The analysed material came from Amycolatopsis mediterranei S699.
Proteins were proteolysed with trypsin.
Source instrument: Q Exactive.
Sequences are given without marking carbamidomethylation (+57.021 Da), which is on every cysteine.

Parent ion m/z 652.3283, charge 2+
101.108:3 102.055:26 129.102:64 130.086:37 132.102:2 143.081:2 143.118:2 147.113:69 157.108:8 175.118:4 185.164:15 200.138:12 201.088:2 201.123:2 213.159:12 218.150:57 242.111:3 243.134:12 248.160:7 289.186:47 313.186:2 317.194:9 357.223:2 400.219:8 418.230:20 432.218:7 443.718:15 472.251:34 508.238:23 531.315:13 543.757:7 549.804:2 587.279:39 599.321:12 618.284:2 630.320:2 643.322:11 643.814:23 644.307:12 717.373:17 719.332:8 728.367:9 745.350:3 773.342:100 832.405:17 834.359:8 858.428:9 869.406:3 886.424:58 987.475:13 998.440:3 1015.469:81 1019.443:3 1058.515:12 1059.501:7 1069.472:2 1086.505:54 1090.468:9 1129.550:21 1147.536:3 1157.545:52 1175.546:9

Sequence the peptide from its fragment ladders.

The 2+ precursor ion, m/z 652.3283, has neutral mass 1302.642 Da.

y-ion ladder, read starting at the C-terminus, from H2O plus a proton (19.018):
y1 147.113: +128.095 = K
y2 218.150: +71.037 = A
y3 289.186: +71.036 = A
y4 418.230: +129.044 = E
y5 531.315: +113.085 = L/I
y7 717.373: +186.058 = possibly A + D, or E + G (order not shown)
y8 832.405: +115.032 = D
y 1147.536: +315.131 = possibly E + W (order not shown)
Final y -> MH+: 156.11 = R

Starting from a proton (1.007), the b series reads from the N-terminus:
b 357.223: +356.216 = a stretch that the mass alone does not identify
b 472.251: +115.028 = D
b 587.279: +115.028 = D
b 773.342: +186.063 = possibly W, or A + D, or E + G (order not shown)
b 886.424: +113.082 = L/I
b 1015.469: +129.045 = E
b 1086.505: +71.036 = A
b 1157.545: +71.040 = A
MH+ less water exceeds the last b ion by 128.09, corresponding to K

Across the two ladders, b 357.223 to the complement of y 1147.536: 200.10 = possibly L/I + S, or T + V (order not shown)

Together the steps give R[200.10]DD[186.063]LEAAK, with each open stretch written as its mass. L stands for leucine or isoleucine, which have the same mass.

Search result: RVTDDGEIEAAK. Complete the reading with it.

200.10: VT, 200.116 by calculation
186.063: GE, 186.064 by calculation
Peptide mass: 1302.642 Da (calculated).

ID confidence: 0.99
Identified fragments:
- 147.113: y1
- 218.150: y2
- 289.186: y3
- 418.230: y4
- 531.315: y5
- 717.373: y7
- 832.405: y8
- 1147.536: y11
- 357.223: b3
- 472.251: b4
- 587.279: b5
- 773.342: b7
- 886.424: b8
- 443.718: b8++
- 1015.469: b9
- 508.238: b9++
- 1086.505: b10
- 543.757: b10++
- 1157.545: b11
- 129.102: y1-H2O
- 130.086: y1-NH3
- 200.138: y2-H2O
- 201.123: y2-NH3
- 400.219: y4-H2O
- 869.406: b8-NH3
- 998.440: b9-NH3
- 1069.472: b10-NH3
- 745.350: a7
- 858.428: a8
- 987.475: a9
- 1058.515: a10
- 1129.550: a11
- 643.322: p-H2O++
- 643.814: p-NH3++
- 143.081: internal-AA
- 201.088: internal-EA
- 243.134: internal-EI
- 101.108: K immonium
- 102.055: E immonium